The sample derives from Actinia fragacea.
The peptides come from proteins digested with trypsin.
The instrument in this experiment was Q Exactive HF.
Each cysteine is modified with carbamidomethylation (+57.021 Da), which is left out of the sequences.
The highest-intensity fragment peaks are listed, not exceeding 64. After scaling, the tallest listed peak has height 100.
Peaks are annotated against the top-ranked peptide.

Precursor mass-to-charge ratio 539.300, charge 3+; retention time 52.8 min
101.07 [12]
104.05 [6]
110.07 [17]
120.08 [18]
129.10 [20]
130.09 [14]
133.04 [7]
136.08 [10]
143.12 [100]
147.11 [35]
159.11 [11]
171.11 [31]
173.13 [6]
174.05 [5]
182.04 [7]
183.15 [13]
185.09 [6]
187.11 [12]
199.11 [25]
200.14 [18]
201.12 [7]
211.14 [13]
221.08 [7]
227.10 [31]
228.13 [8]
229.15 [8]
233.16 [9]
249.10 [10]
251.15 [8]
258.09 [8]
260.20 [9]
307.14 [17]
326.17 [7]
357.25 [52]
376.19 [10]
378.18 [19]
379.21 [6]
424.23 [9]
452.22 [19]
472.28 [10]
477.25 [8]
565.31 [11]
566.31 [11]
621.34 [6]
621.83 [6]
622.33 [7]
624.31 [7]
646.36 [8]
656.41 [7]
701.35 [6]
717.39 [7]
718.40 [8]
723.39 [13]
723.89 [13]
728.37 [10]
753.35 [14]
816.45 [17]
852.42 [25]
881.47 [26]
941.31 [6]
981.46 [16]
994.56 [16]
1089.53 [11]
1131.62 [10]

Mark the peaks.
147.11 -> y1+, 260.20 -> y2+, 357.25 -> y3+, 472.28 -> y4+, 718.40 -> y6+, 881.47 -> y7+, 994.56 -> y8+, 1131.62 -> y9+, 566.31 -> y9++, 723.39 -> y12++, 171.11 -> b2+, 622.33 -> b6+, 129.10 -> y1-H2O+, 130.09 -> y1-NH3+, 621.34 -> y10-H2O++, 143.12 -> a2+, 159.11 -> int(VS-CO), 183.15 -> int(PL-CO), 187.11 -> int(VS), 200.14 -> int(VQ-CO), 211.14 -> int(PL), 228.13 -> int(VQ), 251.15 -> int(HI), 326.17 -> int(DPL), 379.21 -> int(QHI), 452.22 -> int(SVQH), 101.07 -> imm. Q, 110.07 -> imm. H, 120.08 -> imm. F, 136.08 -> imm. Y, 723.89 -> y12++ iso1

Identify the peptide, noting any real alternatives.
#1 AVSVQHIYFVDPLK, 0.99

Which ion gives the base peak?
The annotation at m/z 143.12 is a2+, which stands for the first 2 residues (AV), charge 1+, minus CO.